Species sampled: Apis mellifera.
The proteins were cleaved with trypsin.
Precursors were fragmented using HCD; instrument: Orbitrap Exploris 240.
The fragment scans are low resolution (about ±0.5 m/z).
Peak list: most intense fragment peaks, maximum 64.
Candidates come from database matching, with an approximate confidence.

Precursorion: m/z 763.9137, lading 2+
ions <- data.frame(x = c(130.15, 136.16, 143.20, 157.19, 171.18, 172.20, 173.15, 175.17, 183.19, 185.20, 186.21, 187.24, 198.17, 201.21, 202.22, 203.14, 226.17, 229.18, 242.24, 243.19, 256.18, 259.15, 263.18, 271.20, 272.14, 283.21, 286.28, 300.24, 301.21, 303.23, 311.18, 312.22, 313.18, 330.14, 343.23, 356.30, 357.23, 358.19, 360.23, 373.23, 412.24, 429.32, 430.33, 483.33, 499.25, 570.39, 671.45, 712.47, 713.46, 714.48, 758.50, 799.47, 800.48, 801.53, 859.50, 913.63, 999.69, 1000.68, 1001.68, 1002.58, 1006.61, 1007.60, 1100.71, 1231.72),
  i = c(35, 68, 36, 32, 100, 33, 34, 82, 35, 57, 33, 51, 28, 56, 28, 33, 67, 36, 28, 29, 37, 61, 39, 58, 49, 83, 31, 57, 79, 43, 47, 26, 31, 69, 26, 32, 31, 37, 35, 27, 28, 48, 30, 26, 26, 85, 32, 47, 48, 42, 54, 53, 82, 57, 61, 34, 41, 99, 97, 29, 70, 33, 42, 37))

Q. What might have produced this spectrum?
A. VAEEVSLSGGPVVQR
Probability: 99%
Lower-ranked matches: none close

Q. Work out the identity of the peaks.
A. 143.20 (a2), 157.19 (y1-H2O), 171.18 (b2), 175.17 (y1), 300.24 (b3), 303.23 (y2), 412.24 (b4-NH3), 429.32 (b4), 483.33 (y4-H2O), 712.47 (y7), 799.47 (y8), 999.69 (y10)

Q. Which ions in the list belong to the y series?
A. y1, y2, y7, y8 and y10.

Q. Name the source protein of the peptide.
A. Protein sel-1 homolog 1 (LOC409281, A0A7M7MNA5), residues 295 to 309.